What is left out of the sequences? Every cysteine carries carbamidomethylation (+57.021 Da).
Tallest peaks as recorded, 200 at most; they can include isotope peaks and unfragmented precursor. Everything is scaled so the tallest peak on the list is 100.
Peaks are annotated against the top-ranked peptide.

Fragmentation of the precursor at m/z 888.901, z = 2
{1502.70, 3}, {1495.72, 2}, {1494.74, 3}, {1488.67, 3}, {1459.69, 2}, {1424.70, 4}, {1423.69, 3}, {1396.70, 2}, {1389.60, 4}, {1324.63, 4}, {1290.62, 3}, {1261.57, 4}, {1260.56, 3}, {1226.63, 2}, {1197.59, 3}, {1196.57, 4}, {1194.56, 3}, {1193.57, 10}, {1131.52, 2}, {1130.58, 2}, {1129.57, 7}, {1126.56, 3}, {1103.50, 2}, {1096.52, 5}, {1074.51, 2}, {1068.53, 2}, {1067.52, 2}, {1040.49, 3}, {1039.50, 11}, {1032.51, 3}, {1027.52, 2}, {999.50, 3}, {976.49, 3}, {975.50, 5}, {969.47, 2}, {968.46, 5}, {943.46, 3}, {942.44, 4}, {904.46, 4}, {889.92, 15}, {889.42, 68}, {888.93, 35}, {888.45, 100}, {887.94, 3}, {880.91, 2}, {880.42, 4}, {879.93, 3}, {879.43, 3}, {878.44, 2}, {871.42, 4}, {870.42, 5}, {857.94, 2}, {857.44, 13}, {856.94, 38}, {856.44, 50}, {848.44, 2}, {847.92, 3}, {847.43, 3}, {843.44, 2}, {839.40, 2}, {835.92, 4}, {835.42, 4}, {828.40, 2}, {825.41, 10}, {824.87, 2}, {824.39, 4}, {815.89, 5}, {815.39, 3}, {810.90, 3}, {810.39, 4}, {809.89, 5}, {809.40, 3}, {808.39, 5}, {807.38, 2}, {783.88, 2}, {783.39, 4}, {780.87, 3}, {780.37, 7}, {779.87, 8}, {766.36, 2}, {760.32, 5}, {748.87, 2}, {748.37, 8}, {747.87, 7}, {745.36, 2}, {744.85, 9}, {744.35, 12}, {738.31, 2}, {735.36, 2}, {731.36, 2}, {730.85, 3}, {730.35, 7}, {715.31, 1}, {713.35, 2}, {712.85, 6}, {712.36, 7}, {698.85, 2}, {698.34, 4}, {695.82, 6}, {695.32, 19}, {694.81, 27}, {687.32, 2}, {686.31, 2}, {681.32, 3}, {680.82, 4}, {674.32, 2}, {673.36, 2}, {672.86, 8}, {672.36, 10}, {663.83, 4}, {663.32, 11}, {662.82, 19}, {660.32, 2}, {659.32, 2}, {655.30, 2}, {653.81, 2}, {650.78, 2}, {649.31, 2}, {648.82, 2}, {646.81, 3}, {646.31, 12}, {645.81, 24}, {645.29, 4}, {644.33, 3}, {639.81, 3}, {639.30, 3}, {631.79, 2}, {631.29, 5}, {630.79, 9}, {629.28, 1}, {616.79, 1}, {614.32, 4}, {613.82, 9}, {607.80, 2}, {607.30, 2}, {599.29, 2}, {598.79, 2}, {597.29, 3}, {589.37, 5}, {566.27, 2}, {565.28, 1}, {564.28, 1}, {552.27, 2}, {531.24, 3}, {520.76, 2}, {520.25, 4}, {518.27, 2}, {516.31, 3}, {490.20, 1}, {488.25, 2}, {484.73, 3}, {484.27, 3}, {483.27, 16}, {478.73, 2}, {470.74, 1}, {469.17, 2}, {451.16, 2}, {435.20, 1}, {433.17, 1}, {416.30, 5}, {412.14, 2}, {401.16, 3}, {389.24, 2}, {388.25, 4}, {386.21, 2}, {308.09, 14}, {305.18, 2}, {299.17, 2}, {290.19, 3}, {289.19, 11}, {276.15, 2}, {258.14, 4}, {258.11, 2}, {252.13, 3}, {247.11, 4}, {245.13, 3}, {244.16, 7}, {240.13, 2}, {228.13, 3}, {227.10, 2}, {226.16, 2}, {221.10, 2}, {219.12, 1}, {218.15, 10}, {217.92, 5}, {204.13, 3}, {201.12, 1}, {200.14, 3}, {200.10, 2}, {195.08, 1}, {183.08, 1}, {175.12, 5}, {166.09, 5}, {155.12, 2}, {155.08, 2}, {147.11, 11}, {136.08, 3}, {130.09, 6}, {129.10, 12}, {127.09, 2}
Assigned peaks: y1 +R 175.12, y4 +PGG 386.21, y5 +P 483.27, y7 +GM(ox) 687.32, y10 +PGT 942.44, y11 +P 1039.50, y11^2+ 520.25, y12 +G 1096.52, y13 +P 1193.57, y13^2+ 597.29, y14 +P 1290.62, y14^2+ 645.81, y15^2+ +G 674.32, y19^2+ 824.39, b9 738.31, y10-CH4SO 878.44, y11-CH4SO 975.50, y11-CH4SO^2+ 488.25, y13-CH4SO 1129.57, y14-CH4SO^2+ 613.82, b5-H2O 412.14, b6-H2O 469.17, y5 iso1 484.27, y11^2+ iso1 520.76, y14-CH4SO^2+ iso1 614.32, y14^2+ iso1 646.31, y14^2+ iso2 646.81, y11 iso1 1040.49, y13 iso1 1194.56
Interpretation: EEGGGGPPGPPGTGM(ox)PPGGR, 99%
Monoisotopic mass: 1775.7897 Da
Intensity explained: 14%
Cleavages seen: 11 of 19
Protein: Far upstream element-binding protein 2 (khsrp, A0A8M1ND02)
Location: 368-387
Precursor neutral mass: 1775.787 Da
Residues the ladder does not order: E2-G5, P11-T13, G14-M15, P17-G19
Likely interfering peptide: VM(ox)ADIREHYEQVAAK, 2+, precursor 888.44. Ions: y1 147.11, y2 218.15, b2 247.11, y3 289.19, y4 388.25, b4 433.17, y5 516.31, b8 968.46, y9 1074.51, b9 1131.52, b10 1260.56

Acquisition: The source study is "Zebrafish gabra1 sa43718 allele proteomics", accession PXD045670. The sample was sourced from Danio rerio. Recorded for this sample: material: whole brain homogenate. Proteins were digested with trypsin. The experiment used Q Exactive as its mass spectrometer.